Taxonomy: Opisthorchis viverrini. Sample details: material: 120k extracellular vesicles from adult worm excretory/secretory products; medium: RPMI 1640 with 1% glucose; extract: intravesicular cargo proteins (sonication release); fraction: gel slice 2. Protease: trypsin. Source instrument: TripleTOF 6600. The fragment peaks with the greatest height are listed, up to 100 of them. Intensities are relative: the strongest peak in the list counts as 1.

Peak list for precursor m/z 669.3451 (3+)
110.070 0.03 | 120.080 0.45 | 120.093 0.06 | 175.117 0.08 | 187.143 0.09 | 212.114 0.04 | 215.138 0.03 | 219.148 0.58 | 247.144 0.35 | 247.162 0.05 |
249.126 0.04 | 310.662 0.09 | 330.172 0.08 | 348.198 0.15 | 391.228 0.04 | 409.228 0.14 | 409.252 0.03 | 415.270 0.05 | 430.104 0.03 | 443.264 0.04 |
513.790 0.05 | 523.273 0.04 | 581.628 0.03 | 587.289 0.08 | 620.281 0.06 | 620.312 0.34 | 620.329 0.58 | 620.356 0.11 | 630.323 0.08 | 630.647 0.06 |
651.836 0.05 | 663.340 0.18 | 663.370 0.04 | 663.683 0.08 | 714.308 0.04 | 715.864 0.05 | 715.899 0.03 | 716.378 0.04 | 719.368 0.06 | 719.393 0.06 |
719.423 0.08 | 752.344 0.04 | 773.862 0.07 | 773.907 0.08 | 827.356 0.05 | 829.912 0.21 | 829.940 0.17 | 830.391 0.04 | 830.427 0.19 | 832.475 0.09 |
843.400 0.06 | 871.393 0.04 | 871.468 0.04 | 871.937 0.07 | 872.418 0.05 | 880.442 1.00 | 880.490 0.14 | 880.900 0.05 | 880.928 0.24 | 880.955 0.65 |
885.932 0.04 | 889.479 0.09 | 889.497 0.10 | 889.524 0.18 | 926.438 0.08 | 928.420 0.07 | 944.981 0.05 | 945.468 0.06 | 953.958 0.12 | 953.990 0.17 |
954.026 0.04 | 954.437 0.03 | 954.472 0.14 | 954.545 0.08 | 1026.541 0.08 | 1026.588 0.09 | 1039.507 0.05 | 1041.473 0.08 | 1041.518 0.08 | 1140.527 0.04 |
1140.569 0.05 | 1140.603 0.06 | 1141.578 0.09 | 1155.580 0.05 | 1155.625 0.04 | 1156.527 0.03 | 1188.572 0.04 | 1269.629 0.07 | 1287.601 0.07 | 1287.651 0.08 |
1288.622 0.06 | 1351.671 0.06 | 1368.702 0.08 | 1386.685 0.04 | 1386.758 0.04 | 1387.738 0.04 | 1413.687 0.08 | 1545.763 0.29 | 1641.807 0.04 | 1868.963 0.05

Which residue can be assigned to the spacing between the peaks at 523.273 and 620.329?
gap=97.056; residue=proline (P); residue mass=97.053

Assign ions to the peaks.
880.442 y15^2+, 620.329 y5, 219.148 a2, 120.080 imm. F, 247.144 b2, 1545.763 y13, 829.912 y14^2+, 830.427 y14^2+ 13C, 663.340 parent-H2O^3+, 953.990 y16^2+, 348.198 b3, 409.228 y3, 889.497 y8, 310.662 y5^2+, 832.475 y7, 187.143 internal TL-CO, 663.683 parent-NH3^3+, 175.117 y1, 587.289 y15^3+, 1368.702 b12-H2O, 330.172 b3-H2O, 1413.687 y12-NH3, 1287.651 b11, 1026.541 y9, 871.937 y15-NH3^2+, 1269.629 b11-H2O, 719.393 y6, 945.468 y16-NH3^2+, 513.790 y9^2+, 651.836 y11^2+, 944.981 y16-H2O^2+, 1155.580 y10, 715.864 y12^2+, 716.378 y12^2+ 13C, 871.468 y15-H2O^2+, 1641.807 y14-NH3, 523.273 y4, 1386.685 b12, 443.264 b4-H2O, 249.126 internal FT, 110.070 imm. H, 1156.527 b10-H2O, 215.138 internal TL

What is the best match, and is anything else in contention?
VFTLDQFEHGLVPNPHR
ID confidence: very strong